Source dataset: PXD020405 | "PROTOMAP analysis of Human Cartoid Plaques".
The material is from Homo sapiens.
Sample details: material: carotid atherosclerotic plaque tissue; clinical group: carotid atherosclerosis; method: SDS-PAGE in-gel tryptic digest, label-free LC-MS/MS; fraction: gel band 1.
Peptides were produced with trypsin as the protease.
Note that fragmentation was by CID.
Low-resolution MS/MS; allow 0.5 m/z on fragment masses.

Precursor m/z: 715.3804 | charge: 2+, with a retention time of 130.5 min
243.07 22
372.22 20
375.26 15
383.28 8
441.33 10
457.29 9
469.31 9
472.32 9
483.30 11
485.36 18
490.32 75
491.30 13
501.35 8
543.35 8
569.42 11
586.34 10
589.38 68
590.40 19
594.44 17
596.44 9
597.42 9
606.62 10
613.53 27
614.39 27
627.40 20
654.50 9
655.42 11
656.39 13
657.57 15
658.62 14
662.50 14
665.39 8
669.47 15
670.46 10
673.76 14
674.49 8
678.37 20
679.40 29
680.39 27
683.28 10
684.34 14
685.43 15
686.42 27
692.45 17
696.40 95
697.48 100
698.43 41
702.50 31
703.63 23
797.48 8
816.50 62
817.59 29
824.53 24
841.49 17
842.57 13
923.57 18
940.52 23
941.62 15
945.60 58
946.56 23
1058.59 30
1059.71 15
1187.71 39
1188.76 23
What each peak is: 375.26 (y3 +SLR), 490.32 (y4 +S[+27.9949]), 589.38 (y5 +V), 702.50 (y6 +L), 816.50 (y7 +N), 945.60 (y8 +E), 1058.59 (y9 +L), 1187.71 (y10 +E), 594.44 (y10^2), 243.07 (b2 +LE), 372.22 (b3 +E), 485.36 (b4 +L), 614.39 (b5 +E), 841.49 (b7 +NL), 940.52 (b8 +V), 472.32 (y4-H2O), 685.43 (y6-NH3), 596.44 (b5-H2O), 824.53 (b7-NH3), 923.57 (b8-NH3), 457.29 (a4), 586.34 (a5), 491.30 (y4 iso1), 590.40 (y5 iso1), 817.59 (y7 iso1), 941.62 (b8 iso1), 946.56 (y8 iso1), 1059.71 (y9 iso1), 1188.76 (y10 iso1)
Best candidate: LEELENLVS[+27.9949]SLR (0.75); LEELENLVSS[+27.9949]LR (0.10)
The peaks do not settle the modification site.
Source protein: Tenascin (TNC, P24821)
Protein positions: 126-137
Neutral mass: 1428.746 Da